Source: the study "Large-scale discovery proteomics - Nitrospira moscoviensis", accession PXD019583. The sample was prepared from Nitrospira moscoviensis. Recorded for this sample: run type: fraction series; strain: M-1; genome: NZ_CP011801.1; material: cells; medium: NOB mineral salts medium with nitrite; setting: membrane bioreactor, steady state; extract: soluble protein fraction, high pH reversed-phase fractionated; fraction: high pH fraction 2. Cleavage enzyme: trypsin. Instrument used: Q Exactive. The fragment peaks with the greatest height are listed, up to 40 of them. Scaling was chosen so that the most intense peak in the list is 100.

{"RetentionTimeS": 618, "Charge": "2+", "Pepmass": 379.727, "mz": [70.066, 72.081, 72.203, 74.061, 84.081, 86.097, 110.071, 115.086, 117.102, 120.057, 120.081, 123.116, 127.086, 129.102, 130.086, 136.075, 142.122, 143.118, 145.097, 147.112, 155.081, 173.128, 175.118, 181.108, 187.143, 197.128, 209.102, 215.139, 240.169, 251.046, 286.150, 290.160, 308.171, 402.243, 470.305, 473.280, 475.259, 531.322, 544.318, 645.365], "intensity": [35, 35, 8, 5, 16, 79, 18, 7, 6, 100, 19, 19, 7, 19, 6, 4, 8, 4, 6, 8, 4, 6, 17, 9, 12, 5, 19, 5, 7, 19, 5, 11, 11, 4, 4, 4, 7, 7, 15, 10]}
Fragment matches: {"imm V": 72.081, "imm T": 74.061, "imm L/I": 86.097, "y1": 175.118, "a2": 187.143, "b2-18": 197.128, "b2": 215.139, "y2-17": 286.150, "y3": 402.243, "y4": 473.280, "y5": 544.318, "y6": 645.365}
Best candidate: ITAAVQR
Probability correct: 0.99
Chemical formula: C32H59N11O10
Calculated mass: 757.4446 Da
Share of listed intensity explained: 33%
Bonds covered: 5 of 6
Neutral mass: 757.439 Da
Order not shown by the fragments: V5-Q6